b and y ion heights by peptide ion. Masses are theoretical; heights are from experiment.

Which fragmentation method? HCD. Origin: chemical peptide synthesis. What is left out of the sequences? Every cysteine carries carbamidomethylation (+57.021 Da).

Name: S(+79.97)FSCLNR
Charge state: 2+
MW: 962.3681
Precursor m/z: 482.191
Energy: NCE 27
Peak m/z	Int.	ion
175.119	250	y1
281.642	50	y4++
289.162	460	y2
315.074	130	b2
325.158	40	y5++
402.106	40	b3
402.246	599	y3
562.277	699	y4
649.309	999	y5
796.377	70	y6

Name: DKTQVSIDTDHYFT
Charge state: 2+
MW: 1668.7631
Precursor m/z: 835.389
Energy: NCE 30
Peak m/z	Int.	ion
120.066	181	y1
244.129	999	b2
345.177	510	b3
473.235	372	b4
572.304	414	b5
659.336	74	b6
702.326	149	b12++
772.420	181	b7
775.860	202	b13++
777.875	128	y13++
783.331	244	y6
887.447	276	b8
898.358	223	y7
1011.442	138	y8
1098.474	744	y9
1197.542	340	y10
1325.601	128	y11
1426.649	255	y12

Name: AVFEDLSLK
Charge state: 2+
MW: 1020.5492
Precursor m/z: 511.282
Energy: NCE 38
Peak m/z	Int.	ion
147.113	430	y1
171.113	529	b2
260.197	390	y2
318.181	30	b3
347.229	719	y3
426.229	30	y7++
460.313	460	y4
575.340	639	y5
704.383	629	y6
851.451	999	y7
950.519	20	y8

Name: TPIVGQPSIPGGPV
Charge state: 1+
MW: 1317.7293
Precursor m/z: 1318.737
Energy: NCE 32
Peak m/z	Int.	ion
215.139	90	y2
272.160	80	y3
312.192	320	b3
411.260	150	b4
426.235	999	y5
468.282	100	b5
539.319	50	y6
596.340	360	b6
723.404	160	y8
780.425	70	b8
893.509	80	b9

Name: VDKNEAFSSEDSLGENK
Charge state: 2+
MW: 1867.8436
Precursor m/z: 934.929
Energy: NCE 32
Peak m/z	Int.	ion
147.113	130	y1
215.103	80	b2
261.156	709	y2
343.198	150	b3
390.198	140	y3
447.220	929	y4
457.241	450	b4
560.304	290	y5
586.283	290	b5
647.336	699	y6
657.320	290	b6
706.812	40	y13++
762.363	320	y7
804.389	210	b7
827.881	310	y15++
885.395	120	y16++
891.421	320	b8
978.437	480	y9
1065.469	999	y10
1212.538	939	y11
1222.522	80	b11
1283.575	619	y12
1412.618	310	y13
1422.638	60	b13
1526.661	330	y14

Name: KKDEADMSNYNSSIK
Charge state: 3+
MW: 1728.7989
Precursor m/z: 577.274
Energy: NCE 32
Peak m/z	Int.	ion
129.102	370	b2++
147.113	310	y1
257.197	80	b2
260.197	130	y2
286.656	20	b5++
344.169	320	b6++
347.229	200	y3
356.187	60	y6++
409.689	140	b7++
434.261	380	y4
453.205	70	b8++
501.267	50	b4
510.227	100	b9++
522.245	40	y9++
548.304	769	y5
572.304	230	b5
591.758	50	b10++
687.331	779	b6
711.367	999	y6
792.354	30	b14++
801.359	90	y14++
818.371	270	b7
825.410	819	y7
905.403	170	b8
912.442	829	y8
1019.446	160	b9
1043.483	100	y9
1158.510	40	y10

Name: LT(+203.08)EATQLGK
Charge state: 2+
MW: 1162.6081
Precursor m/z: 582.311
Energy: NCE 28
Peak m/z	Int.	ion
147.113	20	y1
317.218	200	y3
373.706	10	y7++
445.277	260	y4
546.325	390	y5
617.362	509	y6
746.404	999	y7

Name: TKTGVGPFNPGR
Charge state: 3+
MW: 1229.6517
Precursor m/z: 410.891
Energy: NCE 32
Peak m/z	Int.	ion
165.100	150	y3++
175.119	210	y1
230.150	160	b2
232.140	100	y2
321.184	40	b7++
329.193	999	y3
331.198	20	b3
344.182	130	y6++
372.693	20	y7++
388.219	30	b4
443.236	609	y4
487.287	50	b5
544.309	340	b6
590.305	410	y5
641.362	20	b7
687.357	90	y6
744.379	110	y7
788.430	50	b8
902.473	20	b9

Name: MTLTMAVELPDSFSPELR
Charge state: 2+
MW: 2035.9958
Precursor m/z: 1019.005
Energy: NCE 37
Peak m/z	Int.	ion
175.119	260	y1
233.095	370	b2
288.203	370	y2
346.180	100	b3
447.227	70	b4
514.298	180	y4
601.330	130	y5
730.375	60	y13++
748.373	90	b7
835.431	979	y7
1047.510	999	y9
1160.595	420	y10
1289.637	380	y11
1388.706	260	y12
1459.743	220	y13
1590.783	90	y14

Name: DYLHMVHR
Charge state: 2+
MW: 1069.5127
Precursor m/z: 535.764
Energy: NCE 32
Peak m/z	Int.	ion
175.119	230	y1
279.098	370	b2
312.178	160	y2
340.176	709	y5++
396.719	300	y6++
411.246	230	y3
478.250	120	y7++
529.241	130	b4
542.287	979	y4
660.281	110	b5
679.346	999	y5
759.349	80	b6
792.430	350	y6